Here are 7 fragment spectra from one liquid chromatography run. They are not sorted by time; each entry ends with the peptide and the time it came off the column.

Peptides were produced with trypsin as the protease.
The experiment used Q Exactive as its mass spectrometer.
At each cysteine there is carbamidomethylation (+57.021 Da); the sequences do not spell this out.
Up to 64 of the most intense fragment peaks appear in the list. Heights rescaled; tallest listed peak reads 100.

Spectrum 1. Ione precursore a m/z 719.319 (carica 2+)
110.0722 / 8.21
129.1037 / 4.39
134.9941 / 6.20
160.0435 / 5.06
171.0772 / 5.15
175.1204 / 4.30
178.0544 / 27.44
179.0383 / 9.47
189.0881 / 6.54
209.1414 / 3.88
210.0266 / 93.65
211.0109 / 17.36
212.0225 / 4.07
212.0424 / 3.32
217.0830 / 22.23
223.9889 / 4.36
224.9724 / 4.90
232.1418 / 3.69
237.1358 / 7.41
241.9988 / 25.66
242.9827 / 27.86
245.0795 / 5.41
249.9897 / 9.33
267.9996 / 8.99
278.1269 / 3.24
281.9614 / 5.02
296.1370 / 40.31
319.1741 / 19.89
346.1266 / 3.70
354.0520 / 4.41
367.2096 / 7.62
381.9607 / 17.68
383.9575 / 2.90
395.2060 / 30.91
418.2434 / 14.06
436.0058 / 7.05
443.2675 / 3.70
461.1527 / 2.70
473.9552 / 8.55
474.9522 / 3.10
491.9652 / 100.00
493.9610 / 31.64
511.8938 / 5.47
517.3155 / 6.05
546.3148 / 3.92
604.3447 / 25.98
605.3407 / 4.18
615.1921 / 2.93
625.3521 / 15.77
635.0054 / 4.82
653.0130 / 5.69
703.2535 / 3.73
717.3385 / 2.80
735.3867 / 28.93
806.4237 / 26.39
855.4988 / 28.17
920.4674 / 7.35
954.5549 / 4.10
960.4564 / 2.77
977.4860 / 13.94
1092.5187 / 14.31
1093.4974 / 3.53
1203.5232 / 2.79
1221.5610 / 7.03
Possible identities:
1. TDEDGNAMSVVSGR [very strong, 99%]
Peak assignments:
110.0722 / 8.21 "?"
129.1037 / 4.39 "?"
134.9941 / 6.20 "?"
160.0435 / 5.06 "?"
171.0772 / 5.15 "?"
175.1204 / 4.30 "y1"
178.0544 / 27.44 "?"
179.0383 / 9.47 "?"
189.0881 / 6.54 "a2"
209.1414 / 3.88 "?"
210.0266 / 93.65 "?"
211.0109 / 17.36 "?"
212.0225 / 4.07 "?"
212.0424 / 3.32 "?"
217.0830 / 22.23 "b2"
223.9889 / 4.36 "?"
224.9724 / 4.90 "?"
232.1418 / 3.69 "y2"
237.1358 / 7.41 "?"
241.9988 / 25.66 "?"
242.9827 / 27.86 "?"
245.0795 / 5.41 "?"
249.9897 / 9.33 "?"
267.9996 / 8.99 "?"
278.1269 / 3.24 "?"
281.9614 / 5.02 "?"
296.1370 / 40.31 "?"
319.1741 / 19.89 "y3"
346.1266 / 3.70 "b3"
354.0520 / 4.41 "?"
367.2096 / 7.62 "?"
381.9607 / 17.68 "?"
383.9575 / 2.90 "?"
395.2060 / 30.91 "y8-NH3^2"
418.2434 / 14.06 "y4"
436.0058 / 7.05 "?"
443.2675 / 3.70 "?"
461.1527 / 2.70 "b4"
473.9552 / 8.55 "?"
474.9522 / 3.10 "?"
491.9652 / 100.00 "?"
493.9610 / 31.64 "?"
511.8938 / 5.47 "?"
517.3155 / 6.05 "y5"
546.3148 / 3.92 "?"
604.3447 / 25.98 "y6"
605.3407 / 4.18 "?"
615.1921 / 2.93 "b6-NH3"
625.3521 / 15.77 "?"
635.0054 / 4.82 "?"
653.0130 / 5.69 "?"
703.2535 / 3.73 "b7"
717.3385 / 2.80 "?"
735.3867 / 28.93 "y7"
806.4237 / 26.39 "y8"
855.4988 / 28.17 "?"
920.4674 / 7.35 "y9"
954.5549 / 4.10 "?"
960.4564 / 2.77 "y10-NH3"
977.4860 / 13.94 "y10"
1092.5187 / 14.31 "y11"
1093.4974 / 3.53 "?"
1203.5232 / 2.79 "?"
1221.5610 / 7.03 "y12"
Retention time: 66.7 min

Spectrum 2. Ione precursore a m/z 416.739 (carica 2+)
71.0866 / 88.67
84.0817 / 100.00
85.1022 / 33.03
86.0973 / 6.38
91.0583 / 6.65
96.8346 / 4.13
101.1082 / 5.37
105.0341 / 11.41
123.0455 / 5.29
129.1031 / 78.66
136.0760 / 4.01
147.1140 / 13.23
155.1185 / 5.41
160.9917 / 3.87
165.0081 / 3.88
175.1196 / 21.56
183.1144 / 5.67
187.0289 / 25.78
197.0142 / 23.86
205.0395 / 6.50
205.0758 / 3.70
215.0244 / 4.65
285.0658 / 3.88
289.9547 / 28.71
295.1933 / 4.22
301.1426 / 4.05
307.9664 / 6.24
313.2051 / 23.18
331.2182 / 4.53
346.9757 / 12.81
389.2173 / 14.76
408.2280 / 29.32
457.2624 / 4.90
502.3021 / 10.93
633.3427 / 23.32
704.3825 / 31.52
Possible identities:
1. KAMIGNAK [very strong, 99%]
Peak assignments:
71.0866 / 88.67 "?"
84.0817 / 100.00 "Imm-K-NH3"
85.1022 / 33.03 "?"
86.0973 / 6.38 "Imm-L/I"
91.0583 / 6.65 "?"
96.8346 / 4.13 "?"
101.1082 / 5.37 "a1"
105.0341 / 11.41 "?"
123.0455 / 5.29 "?"
129.1031 / 78.66 "y1-H2O"
136.0760 / 4.01 "?"
147.1140 / 13.23 "y1"
155.1185 / 5.41 "?"
160.9917 / 3.87 "?"
165.0081 / 3.88 "?"
175.1196 / 21.56 "?"
183.1144 / 5.67 "b2-NH3"
187.0289 / 25.78 "?"
197.0142 / 23.86 "?"
205.0395 / 6.50 "?"
205.0758 / 3.70 "?"
215.0244 / 4.65 "?"
285.0658 / 3.88 "?"
289.9547 / 28.71 "?"
295.1933 / 4.22 "?"
301.1426 / 4.05 "?"
307.9664 / 6.24 "?"
313.2051 / 23.18 "?"
331.2182 / 4.53 "?"
346.9757 / 12.81 "?"
389.2173 / 14.76 "y4"
408.2280 / 29.32 "precursor-NH3^2"
457.2624 / 4.90 "?"
502.3021 / 10.93 "y5"
633.3427 / 23.32 "y6"
704.3825 / 31.52 "y7"
Retention time: 12.3 min

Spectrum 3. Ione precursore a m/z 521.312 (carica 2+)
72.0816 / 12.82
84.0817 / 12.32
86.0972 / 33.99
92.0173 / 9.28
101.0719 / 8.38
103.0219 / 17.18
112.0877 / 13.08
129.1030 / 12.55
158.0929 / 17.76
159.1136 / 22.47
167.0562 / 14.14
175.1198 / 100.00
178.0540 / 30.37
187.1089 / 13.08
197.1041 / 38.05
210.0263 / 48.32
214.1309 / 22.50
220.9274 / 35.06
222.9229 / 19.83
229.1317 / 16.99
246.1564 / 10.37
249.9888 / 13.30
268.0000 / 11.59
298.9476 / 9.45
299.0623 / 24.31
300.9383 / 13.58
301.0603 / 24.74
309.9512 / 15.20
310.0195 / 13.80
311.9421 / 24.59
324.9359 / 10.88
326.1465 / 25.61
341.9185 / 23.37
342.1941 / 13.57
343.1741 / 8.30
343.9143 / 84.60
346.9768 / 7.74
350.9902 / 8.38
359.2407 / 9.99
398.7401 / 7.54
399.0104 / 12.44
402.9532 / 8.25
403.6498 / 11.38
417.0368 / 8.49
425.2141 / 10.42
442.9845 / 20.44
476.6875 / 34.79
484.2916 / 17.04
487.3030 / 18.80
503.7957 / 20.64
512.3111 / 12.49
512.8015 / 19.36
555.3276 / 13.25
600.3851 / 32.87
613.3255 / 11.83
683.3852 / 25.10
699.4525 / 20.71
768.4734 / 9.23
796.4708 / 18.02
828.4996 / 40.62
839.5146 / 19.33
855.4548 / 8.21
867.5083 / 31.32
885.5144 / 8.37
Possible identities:
1. GREVIQLAR [very strong, 99%]
Peak assignments:
72.0816 / 12.82 "Imm-V"
84.0817 / 12.32 "?"
86.0972 / 33.99 "Imm-L/I"
92.0173 / 9.28 "?"
101.0719 / 8.38 "Imm-Q"
103.0219 / 17.18 "?"
112.0877 / 13.08 "Imm-R-NH3"
129.1030 / 12.55 "?"
158.0929 / 17.76 "y1-NH3"
159.1136 / 22.47 "?"
167.0562 / 14.14 "?"
175.1198 / 100.00 "y1"
178.0540 / 30.37 "?"
187.1089 / 13.08 "?"
197.1041 / 38.05 "b2-NH3"
210.0263 / 48.32 "?"
214.1309 / 22.50 "b2"
220.9274 / 35.06 "?"
222.9229 / 19.83 "?"
229.1317 / 16.99 "y2-NH3"
246.1564 / 10.37 "y2"
249.9888 / 13.30 "?"
268.0000 / 11.59 "?"
298.9476 / 9.45 "?"
299.0623 / 24.31 "?"
300.9383 / 13.58 "?"
301.0603 / 24.74 "?"
309.9512 / 15.20 "?"
310.0195 / 13.80 "?"
311.9421 / 24.59 "?"
324.9359 / 10.88 "?"
326.1465 / 25.61 "b3-NH3"
341.9185 / 23.37 "?"
342.1941 / 13.57 "b6^2"
343.1741 / 8.30 "b3"
343.9143 / 84.60 "?"
346.9768 / 7.74 "?"
350.9902 / 8.38 "?"
359.2407 / 9.99 "y3"
398.7401 / 7.54 "b7^2"
399.0104 / 12.44 "?"
402.9532 / 8.25 "?"
403.6498 / 11.38 "?"
417.0368 / 8.49 "?"
425.2141 / 10.42 "b4-NH3"
442.9845 / 20.44 "?"
476.6875 / 34.79 "?"
484.2916 / 17.04 "y8-NH3^2"
487.3030 / 18.80 "y4"
503.7957 / 20.64 "?"
512.3111 / 12.49 "precursor-H2O^2"
512.8015 / 19.36 "precursor-NH3^2"
555.3276 / 13.25 "b5"
600.3851 / 32.87 "y5"
613.3255 / 11.83 "?"
683.3852 / 25.10 "b6"
699.4525 / 20.71 "y6"
768.4734 / 9.23 "a7"
796.4708 / 18.02 "b7"
828.4996 / 40.62 "y7"
839.5146 / 19.33 "a8"
855.4548 / 8.21 "?"
867.5083 / 31.32 "b8"
885.5144 / 8.37 "?"
Retention time: 61.3 min

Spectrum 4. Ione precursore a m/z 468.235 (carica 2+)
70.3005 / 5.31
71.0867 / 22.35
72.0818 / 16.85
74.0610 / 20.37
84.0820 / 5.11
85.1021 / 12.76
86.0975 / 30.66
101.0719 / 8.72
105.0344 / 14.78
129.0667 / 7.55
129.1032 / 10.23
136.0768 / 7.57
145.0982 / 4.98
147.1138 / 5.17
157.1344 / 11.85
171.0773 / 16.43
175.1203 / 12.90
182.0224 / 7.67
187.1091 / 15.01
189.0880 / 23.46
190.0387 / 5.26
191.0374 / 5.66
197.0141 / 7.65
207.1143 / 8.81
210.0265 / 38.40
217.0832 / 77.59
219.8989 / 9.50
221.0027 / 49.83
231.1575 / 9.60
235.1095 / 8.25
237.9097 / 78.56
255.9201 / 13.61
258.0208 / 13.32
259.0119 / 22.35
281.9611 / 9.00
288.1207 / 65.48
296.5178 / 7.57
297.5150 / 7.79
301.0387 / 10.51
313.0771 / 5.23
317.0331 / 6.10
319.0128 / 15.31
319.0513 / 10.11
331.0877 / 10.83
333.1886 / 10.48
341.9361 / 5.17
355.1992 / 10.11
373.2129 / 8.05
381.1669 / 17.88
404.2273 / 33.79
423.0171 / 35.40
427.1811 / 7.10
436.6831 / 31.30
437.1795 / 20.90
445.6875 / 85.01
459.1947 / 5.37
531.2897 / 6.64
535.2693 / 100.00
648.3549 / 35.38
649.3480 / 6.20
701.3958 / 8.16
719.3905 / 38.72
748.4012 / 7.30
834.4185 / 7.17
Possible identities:
1. TDAIMATGR [very strong, 99%]
Peak assignments:
70.3005 / 5.31 "?"
71.0867 / 22.35 "?"
72.0818 / 16.85 "?"
74.0610 / 20.37 "a1"
84.0820 / 5.11 "?"
85.1021 / 12.76 "?"
86.0975 / 30.66 "Imm-L/I"
101.0719 / 8.72 "?"
105.0344 / 14.78 "?"
129.0667 / 7.55 "?"
129.1032 / 10.23 "?"
136.0768 / 7.57 "?"
145.0982 / 4.98 "?"
147.1138 / 5.17 "?"
157.1344 / 11.85 "?"
171.0773 / 16.43 "?"
175.1203 / 12.90 "y1"
182.0224 / 7.67 "?"
187.1091 / 15.01 "?"
189.0880 / 23.46 "a2"
190.0387 / 5.26 "?"
191.0374 / 5.66 "?"
197.0141 / 7.65 "?"
207.1143 / 8.81 "?"
210.0265 / 38.40 "?"
217.0832 / 77.59 "b2"
219.8989 / 9.50 "?"
221.0027 / 49.83 "?"
231.1575 / 9.60 "?"
235.1095 / 8.25 "?"
237.9097 / 78.56 "?"
255.9201 / 13.61 "?"
258.0208 / 13.32 "?"
259.0119 / 22.35 "?"
281.9611 / 9.00 "?"
288.1207 / 65.48 "b3"
296.5178 / 7.57 "?"
297.5150 / 7.79 "?"
301.0387 / 10.51 "?"
313.0771 / 5.23 "?"
317.0331 / 6.10 "?"
319.0128 / 15.31 "?"
319.0513 / 10.11 "?"
331.0877 / 10.83 "?"
333.1886 / 10.48 "y3"
341.9361 / 5.17 "?"
355.1992 / 10.11 "?"
373.2129 / 8.05 "?"
381.1669 / 17.88 "?"
404.2273 / 33.79 "y4"
423.0171 / 35.40 "?"
427.1811 / 7.10 "?"
436.6831 / 31.30 "?"
437.1795 / 20.90 "?"
445.6875 / 85.01 "?"
459.1947 / 5.37 "?"
531.2897 / 6.64 "?"
535.2693 / 100.00 "y5"
648.3549 / 35.38 "y6"
649.3480 / 6.20 "?"
701.3958 / 8.16 "?"
719.3905 / 38.72 "y7"
748.4012 / 7.30 "?"
834.4185 / 7.17 "y8"
Retention time: 39.5 min

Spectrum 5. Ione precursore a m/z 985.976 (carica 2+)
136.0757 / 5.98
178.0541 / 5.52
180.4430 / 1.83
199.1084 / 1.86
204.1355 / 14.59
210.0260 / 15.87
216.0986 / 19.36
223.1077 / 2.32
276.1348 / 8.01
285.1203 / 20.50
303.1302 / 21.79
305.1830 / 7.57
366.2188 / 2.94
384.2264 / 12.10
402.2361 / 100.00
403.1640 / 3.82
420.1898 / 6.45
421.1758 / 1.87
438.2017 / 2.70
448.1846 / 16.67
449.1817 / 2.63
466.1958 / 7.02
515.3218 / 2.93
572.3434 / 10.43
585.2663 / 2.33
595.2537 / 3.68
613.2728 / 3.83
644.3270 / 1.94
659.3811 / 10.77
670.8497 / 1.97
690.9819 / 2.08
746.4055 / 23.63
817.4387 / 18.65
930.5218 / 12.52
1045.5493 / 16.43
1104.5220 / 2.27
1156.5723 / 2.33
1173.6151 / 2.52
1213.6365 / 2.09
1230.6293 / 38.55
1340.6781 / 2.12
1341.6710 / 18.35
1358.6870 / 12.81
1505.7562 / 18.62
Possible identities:
1. TNSYFQGQDLASSGLPTGK [very strong, 99%]
Peak assignments:
136.0757 / 5.98 "Imm-Y"
178.0541 / 5.52 "?"
180.4430 / 1.83 "?"
199.1084 / 1.86 "int. PT"
204.1355 / 14.59 "y2"
210.0260 / 15.87 "?"
216.0986 / 19.36 "b2"
223.1077 / 2.32 "?"
276.1348 / 8.01 "int. FQ"
285.1203 / 20.50 "b3-H2O"
303.1302 / 21.79 "b3"
305.1830 / 7.57 "y3"
366.2188 / 2.94 "?"
384.2264 / 12.10 "y4-H2O"
402.2361 / 100.00 "y4"
403.1640 / 3.82 "?"
420.1898 / 6.45 "?"
421.1758 / 1.87 "?"
438.2017 / 2.70 "a4"
448.1846 / 16.67 "b4-H2O"
449.1817 / 2.63 "?"
466.1958 / 7.02 "b4"
515.3218 / 2.93 "y5"
572.3434 / 10.43 "y6"
585.2663 / 2.33 "a5"
595.2537 / 3.68 "b5-H2O"
613.2728 / 3.83 "b5"
644.3270 / 1.94 "?"
659.3811 / 10.77 "y7"
670.8497 / 1.97 "y14-H2O^2"
690.9819 / 2.08 "?"
746.4055 / 23.63 "y8"
817.4387 / 18.65 "y9"
930.5218 / 12.52 "y10"
1045.5493 / 16.43 "y11"
1104.5220 / 2.27 "?"
1156.5723 / 2.33 "y12-NH3"
1173.6151 / 2.52 "y12"
1213.6365 / 2.09 "?"
1230.6293 / 38.55 "y13"
1340.6781 / 2.12 "y14-H2O"
1341.6710 / 18.35 "y14-NH3"
1358.6870 / 12.81 "y14"
1505.7562 / 18.62 "y15"
Retention time: 89.3 min

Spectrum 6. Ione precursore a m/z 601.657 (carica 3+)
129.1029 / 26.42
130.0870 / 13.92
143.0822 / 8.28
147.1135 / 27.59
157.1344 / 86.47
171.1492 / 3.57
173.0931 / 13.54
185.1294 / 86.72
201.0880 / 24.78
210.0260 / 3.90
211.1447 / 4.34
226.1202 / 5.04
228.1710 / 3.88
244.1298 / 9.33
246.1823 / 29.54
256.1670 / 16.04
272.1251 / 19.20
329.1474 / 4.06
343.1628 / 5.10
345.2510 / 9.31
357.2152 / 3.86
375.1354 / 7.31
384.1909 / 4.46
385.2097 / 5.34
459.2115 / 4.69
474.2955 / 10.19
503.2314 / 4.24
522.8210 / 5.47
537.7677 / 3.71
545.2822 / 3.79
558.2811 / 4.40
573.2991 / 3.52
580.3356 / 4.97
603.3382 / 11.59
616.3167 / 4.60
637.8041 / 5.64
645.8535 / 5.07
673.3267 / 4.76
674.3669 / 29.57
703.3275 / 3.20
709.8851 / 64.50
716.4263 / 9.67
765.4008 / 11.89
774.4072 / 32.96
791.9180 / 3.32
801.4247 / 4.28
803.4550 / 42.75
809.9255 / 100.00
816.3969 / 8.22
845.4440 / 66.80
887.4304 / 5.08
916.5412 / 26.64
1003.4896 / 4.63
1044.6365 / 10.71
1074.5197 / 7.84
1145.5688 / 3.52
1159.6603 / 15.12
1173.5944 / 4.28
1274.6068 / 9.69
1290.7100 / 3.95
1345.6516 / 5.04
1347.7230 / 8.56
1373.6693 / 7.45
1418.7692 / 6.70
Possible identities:
1. LAAEAGMDKLSLEEVVK [very strong, 99%]
Peak assignments:
129.1029 / 26.42 "y1-H2O"
130.0870 / 13.92 "y1-NH3"
143.0822 / 8.28 "int. AA"
147.1135 / 27.59 "y1"
157.1344 / 86.47 "a2"
171.1492 / 3.57 "?"
173.0931 / 13.54 "int. AE-CO"
185.1294 / 86.72 "b2"
201.0880 / 24.78 "int. AE"
210.0260 / 3.90 "?"
211.1447 / 4.34 "?"
226.1202 / 5.04 "?"
228.1710 / 3.88 "a3"
244.1298 / 9.33 "int. DK"
246.1823 / 29.54 "y2"
256.1670 / 16.04 "b3"
272.1251 / 19.20 "int. AAE"
329.1474 / 4.06 "int. AEAG"
343.1628 / 5.10 "int. AAEA"
345.2510 / 9.31 "y3"
357.2152 / 3.86 "a4"
375.1354 / 7.31 "int. AGMD"
384.1909 / 4.46 "?"
385.2097 / 5.34 "b4"
459.2115 / 4.69 "int. SLEE"
474.2955 / 10.19 "y4"
503.2314 / 4.24 "?"
522.8210 / 5.47 "y9^2"
537.7677 / 3.71 "?"
545.2822 / 3.79 "?"
558.2811 / 4.40 "?"
573.2991 / 3.52 "?"
580.3356 / 4.97 "y10^2"
603.3382 / 11.59 "y5"
616.3167 / 4.60 "?"
637.8041 / 5.64 "?"
645.8535 / 5.07 "y11^2"
673.3267 / 4.76 "?"
674.3669 / 29.57 "y12^2"
703.3275 / 3.20 "?"
709.8851 / 64.50 "y13^2"
716.4263 / 9.67 "y6"
765.4008 / 11.89 "y14-H2O^2"
774.4072 / 32.96 "y14^2"
791.9180 / 3.32 "?"
801.4247 / 4.28 "?"
803.4550 / 42.75 "y7"
809.9255 / 100.00 "y15^2"
816.3969 / 8.22 "?"
845.4440 / 66.80 "y16^2"
887.4304 / 5.08 "b9"
916.5412 / 26.64 "y8"
1003.4896 / 4.63 "?"
1044.6365 / 10.71 "y9"
1074.5197 / 7.84 "?"
1145.5688 / 3.52 "?"
1159.6603 / 15.12 "y10"
1173.5944 / 4.28 "?"
1274.6068 / 9.69 "?"
1290.7100 / 3.95 "y11"
1345.6516 / 5.04 "?"
1347.7230 / 8.56 "y12"
1373.6693 / 7.45 "?"
1418.7692 / 6.70 "y13"
Retention time: 98.7 min

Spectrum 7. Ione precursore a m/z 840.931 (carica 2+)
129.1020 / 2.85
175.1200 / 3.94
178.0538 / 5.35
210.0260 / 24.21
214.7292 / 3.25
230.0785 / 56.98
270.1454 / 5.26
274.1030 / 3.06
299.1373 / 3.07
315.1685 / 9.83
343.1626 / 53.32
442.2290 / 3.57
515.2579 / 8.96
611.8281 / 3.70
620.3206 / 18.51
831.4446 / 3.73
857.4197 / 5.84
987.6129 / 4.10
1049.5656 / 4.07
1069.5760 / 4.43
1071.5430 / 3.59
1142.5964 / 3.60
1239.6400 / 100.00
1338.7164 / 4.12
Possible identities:
1. DNIVPATINLDNPER [very strong, 99%]
Peak assignments:
129.1020 / 2.85 "?"
175.1200 / 3.94 "y1"
178.0538 / 5.35 "?"
210.0260 / 24.21 "?"
214.7292 / 3.25 "?"
230.0785 / 56.98 "b2"
270.1454 / 5.26 "int. PAT"
274.1030 / 3.06 "?"
299.1373 / 3.07 "?"
315.1685 / 9.83 "a3"
343.1626 / 53.32 "b3"
442.2290 / 3.57 "b4"
515.2579 / 8.96 "y4"
611.8281 / 3.70 "?"
620.3206 / 18.51 "y11^2"
831.4446 / 3.73 "?"
857.4197 / 5.84 "y7"
987.6129 / 4.10 "?"
1049.5656 / 4.07 "?"
1069.5760 / 4.43 "?"
1071.5430 / 3.59 "y9"
1142.5964 / 3.60 "y10"
1239.6400 / 100.00 "y11"
1338.7164 / 4.12 "y12"
Retention time: 98.2 min